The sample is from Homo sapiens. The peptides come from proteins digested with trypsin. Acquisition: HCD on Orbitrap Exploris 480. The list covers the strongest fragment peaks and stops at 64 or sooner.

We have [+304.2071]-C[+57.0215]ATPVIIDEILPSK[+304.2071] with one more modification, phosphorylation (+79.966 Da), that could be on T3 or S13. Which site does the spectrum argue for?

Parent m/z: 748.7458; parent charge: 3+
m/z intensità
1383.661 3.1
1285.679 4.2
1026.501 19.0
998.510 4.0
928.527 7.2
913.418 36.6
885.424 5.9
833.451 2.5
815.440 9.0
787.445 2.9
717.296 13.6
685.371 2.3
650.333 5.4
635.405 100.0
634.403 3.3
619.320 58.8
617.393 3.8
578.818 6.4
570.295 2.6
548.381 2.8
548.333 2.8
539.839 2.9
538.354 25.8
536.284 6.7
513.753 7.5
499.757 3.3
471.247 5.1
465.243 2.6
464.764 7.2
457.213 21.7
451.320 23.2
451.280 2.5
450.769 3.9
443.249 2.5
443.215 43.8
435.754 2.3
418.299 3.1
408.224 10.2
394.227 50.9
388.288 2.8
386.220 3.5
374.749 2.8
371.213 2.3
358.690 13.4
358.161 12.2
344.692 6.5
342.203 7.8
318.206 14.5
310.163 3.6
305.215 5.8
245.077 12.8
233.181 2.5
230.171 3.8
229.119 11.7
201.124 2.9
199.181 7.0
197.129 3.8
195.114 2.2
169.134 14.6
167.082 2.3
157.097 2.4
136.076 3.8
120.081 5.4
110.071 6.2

The site of modification is T3; the peptide is [+304.2071]-C[+57.0215]AT[+79.9663]PVIIDEILPSK[+304.2071]. The fragment evidence, y2 at 538.354, y3 at 635.405 and b5 at 913.418, agrees with T3 but not with S13.

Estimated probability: 0.99
Fragment assignments: 169.134 internal-PV-CO, 197.129 internal-PV, 201.124 internal-ID-CO, 229.119 internal-ID, 245.077 internal-DE, 305.215 intact tag, 318.206 y3²⁺, 342.203 internal-IID, 358.161 internal-IDE, 374.749 y4²⁺, 451.320 y1, 465.243 b1, 471.247 internal-IIDE, 536.284 b2, 538.354 y2, 617.393 y3-H2O, 619.320 b3-H3PO4, 635.405 y3, 717.296 b3, 815.440 b5-H3PO4, 885.424 a5, 913.418 b5, 928.527 b6-H3PO4, 998.510 a6, 1026.501 b6, 1285.679 b9-H3PO4, 1383.661 b9